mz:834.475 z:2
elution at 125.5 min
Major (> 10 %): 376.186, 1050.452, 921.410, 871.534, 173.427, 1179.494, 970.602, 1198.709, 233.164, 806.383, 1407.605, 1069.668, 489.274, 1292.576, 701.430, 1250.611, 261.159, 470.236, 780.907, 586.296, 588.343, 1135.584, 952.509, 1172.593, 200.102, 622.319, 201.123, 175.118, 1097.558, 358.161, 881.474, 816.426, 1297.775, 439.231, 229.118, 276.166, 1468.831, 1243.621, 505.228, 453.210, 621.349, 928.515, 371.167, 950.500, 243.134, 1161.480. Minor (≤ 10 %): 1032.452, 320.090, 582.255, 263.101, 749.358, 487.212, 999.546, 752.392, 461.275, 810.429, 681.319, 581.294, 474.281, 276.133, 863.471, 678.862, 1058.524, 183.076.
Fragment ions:
m/z 175.118: y1 +R
m/z 489.274: y4 +SLN
m/z 588.343: y5 +V
m/z 701.430: y6 +I
m/z 871.534: y8 +GL
m/z 970.602: y9 +V
m/z 1069.668: y10 +V
m/z 1198.709: y11 +E
m/z 1297.775: y12 +V
m/z 1468.831: y14 +GN
m/z 200.102: b2 +AQ
m/z 371.167: b4 +GN
m/z 470.236: b5 +V
m/z 183.076: b2-NH3
m/z 453.210: b5-NH3
m/z 582.255: b6-NH3
m/z 681.319: b7-NH3
m/z 950.500: b10-NH3
Candidate: AQGNVEVVGLIVSLNR
Confidence: almost certain
Elemental formula: C72H126N22O23
Theoretical neutral mass: 1666.9366 Da
Explained intensity: 30%
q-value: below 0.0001
Protein: Orotate phosphoribosyltransferase (pyrE, C0D4A6)
Protein positions: 146-161
Taxon: [Clostridium] asparagiforme
Measured neutral mass: 1666.935 Da
Order not shown by the fragments: A1-Q2, G3-N4, G9-L10, S13-N15

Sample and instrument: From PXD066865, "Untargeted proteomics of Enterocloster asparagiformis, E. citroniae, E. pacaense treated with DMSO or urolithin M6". Conditions of this sample: material: cell lysate; treatment: vehicle (DMSO); time: 4 h. The proteins underwent trypsin digestion. The mass spectrometer was Orbitrap Fusion.